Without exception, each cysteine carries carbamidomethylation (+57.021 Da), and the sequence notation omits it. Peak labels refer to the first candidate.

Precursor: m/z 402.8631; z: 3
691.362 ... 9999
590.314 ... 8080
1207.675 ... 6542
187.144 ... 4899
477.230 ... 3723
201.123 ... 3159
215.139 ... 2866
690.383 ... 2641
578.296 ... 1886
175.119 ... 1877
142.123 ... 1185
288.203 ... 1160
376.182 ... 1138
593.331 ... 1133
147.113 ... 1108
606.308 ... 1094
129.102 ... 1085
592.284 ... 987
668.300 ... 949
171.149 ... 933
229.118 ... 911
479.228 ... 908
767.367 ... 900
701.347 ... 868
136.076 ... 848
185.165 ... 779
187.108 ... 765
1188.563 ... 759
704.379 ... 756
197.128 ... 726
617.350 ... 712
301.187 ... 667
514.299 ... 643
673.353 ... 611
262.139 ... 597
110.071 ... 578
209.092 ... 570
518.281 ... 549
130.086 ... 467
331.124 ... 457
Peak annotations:
y1: 147.113
y1-H2O: 129.102
y6: 668.300
y7: 767.367
y2-NH3: 187.108
y3: 301.187
Imm-H: 110.071
b2-NH3: 209.092
y1-NH3: 130.086
Candidate: QPDVVDDHPGK
Estimated confidence: 0.90
Modified residues: none | Elemental formula: C51H79N15O19 | Calculated monoisotopic mass: 1205.5677 Da | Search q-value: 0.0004 | Source protein: Uncharacterized protein LOC107774496 isoform X1 (LOC107774496, A0AC58TXY5) | Position in protein: 375-385 | Observed mass: 1205.567 Da

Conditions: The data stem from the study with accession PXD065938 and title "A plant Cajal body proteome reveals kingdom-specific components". Sample origin: Nicotiana benthamiana. Digestion: trypsin. Peaks come from MaxQuant's processed lists, in which most multiply charged fragments are given as 1+.